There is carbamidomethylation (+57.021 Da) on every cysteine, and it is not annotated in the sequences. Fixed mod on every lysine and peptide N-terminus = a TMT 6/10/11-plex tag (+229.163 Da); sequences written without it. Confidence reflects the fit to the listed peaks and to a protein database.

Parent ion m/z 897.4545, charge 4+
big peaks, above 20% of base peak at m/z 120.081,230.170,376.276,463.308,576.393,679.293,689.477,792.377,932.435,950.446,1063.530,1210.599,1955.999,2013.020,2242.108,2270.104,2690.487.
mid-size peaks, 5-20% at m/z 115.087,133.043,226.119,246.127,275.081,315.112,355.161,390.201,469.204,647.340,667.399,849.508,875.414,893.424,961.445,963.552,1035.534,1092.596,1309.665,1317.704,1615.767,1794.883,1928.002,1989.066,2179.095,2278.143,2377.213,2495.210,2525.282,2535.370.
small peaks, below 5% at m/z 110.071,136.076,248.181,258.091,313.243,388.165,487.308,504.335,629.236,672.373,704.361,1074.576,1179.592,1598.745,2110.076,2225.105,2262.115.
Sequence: CSSDITGIFVCEKGPCPQENCIISK
Confidence in the match: 99%
Molecular formula: C144[13C]12H255N36[15N]3O48S4
Calculated monoisotopic mass: 3585.7908 Da
Backbone bonds with an ion: 20 of 24
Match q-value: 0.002
Protein: Calcium-activated chloride channel regulator 2 (CLCA2, Q9UQC9)
Location: 196-220
Species: Homo sapiens
Precursor neutral mass: 3585.789 Da
Residues the ladder does not order: S2-D4, C11-E12, P17-Q18
Matched peaks: 576.393 = y3+ | 463.308 = y2+ | 950.446 = b7+ | 1063.530 = b8+ | 1955.999 = b13+ | 230.170 = intact tag | 679.293 = b4+ | 2270.104 = b16+ | 376.276 = y1+ | 2242.108 = a16+ | 689.477 = y4+ | 2013.020 = b14+ | 932.435 = b7-H2O+ | 120.081 = immonium F | 1210.599 = b9+ | 792.377 = b5+ | 893.424 = b6+ | 1317.704 = y9+ | 226.119 = internal PQ | 1928.002 = a13+ | 849.508 = y5+ | 2278.143 = y15+ | 875.414 = b6-H2O+ | 963.552 = y6+ | 1035.534 = a8+ | 355.161 = internal PQE | 1092.596 = y7+ | 1989.066 = y13+ | 469.204 = internal PQEN | 133.043 = immonium C(cam) | 2495.210 = b18+ | 2377.213 = y16+ | 1309.665 = b10+ | 315.112 = internal GPC | 390.201 = b1+ | 647.340 = internal CEK | 275.081 = internal NC | 1598.745 = b12+ | 2110.076 = b15+ | 629.236 = internal PQENC | 704.361 = internal CEKG | 258.091 = internal PC | 672.373 = internal KGPC | 1074.576 = y7-H2O+ | 388.165 = internal NCI | 487.308 = internal EK

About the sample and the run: Sample organism: Homo sapiens. The sample was digested using trypsin. Instrument = Q Exactive HF-X. These are deconvoluted peaks, so an ion of higher charge, the precursor included, can appear at its 1+ m/z.